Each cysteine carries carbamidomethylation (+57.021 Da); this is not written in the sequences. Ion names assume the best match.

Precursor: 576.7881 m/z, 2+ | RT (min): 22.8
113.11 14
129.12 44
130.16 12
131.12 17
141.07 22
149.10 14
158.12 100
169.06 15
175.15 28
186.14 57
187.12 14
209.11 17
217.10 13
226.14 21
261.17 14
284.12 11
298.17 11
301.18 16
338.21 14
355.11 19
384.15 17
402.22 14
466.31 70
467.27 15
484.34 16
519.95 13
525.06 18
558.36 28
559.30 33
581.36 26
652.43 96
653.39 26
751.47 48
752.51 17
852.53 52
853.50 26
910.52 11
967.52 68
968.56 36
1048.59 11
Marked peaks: 158.12 a2 | 169.06 b2-NH3 | 175.15 y1 | 186.14 b2 | 284.12 b3-NH3 | 301.18 b3 | 338.21 y2 | 384.15 b4-H2O | 402.22 b4 | 466.31 y3 | 467.27 y3 iso1 | 484.34 y8 2+ or b5-NH3 | 519.95 y9 2+ | 581.36 y4 | 652.43 y5 | 653.39 y5 iso1 | 751.47 y6 | 752.51 y6 iso1 | 852.53 y7 | 853.50 y7 iso1 | 967.52 y8 | 968.56 y8 iso1
Proposed peptides: {"NADTVADKYR": 0.99}
Modified residues: none
Formula: C48H77N15O18
Calculated mass: 1151.5571 Da
Error: +3.9 ppm
Matched intensity: 70%
Backbone bonds with an ion: 9 of 9
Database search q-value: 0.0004
Source protein: Uncharacterized protein (30M24.380, Q586P5)
Organism: Trypanosoma brucei
Residues the ladder does not order: none

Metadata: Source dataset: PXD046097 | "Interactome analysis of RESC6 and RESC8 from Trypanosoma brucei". Source species: Trypanosoma brucei. Conditions of this sample: strain: procyclic form 29-13; material: mitochondrial extract; extract: streptavidin pulldown of biotinylated proteins; genotype: RESC8-TurboID, RESC14 RNAi. Proteins were digested with trypsin. How were the spectra acquired? On Orbitrap Fusion Lumos, using HCD. Fragment m/z values are accurate only to about 0.5.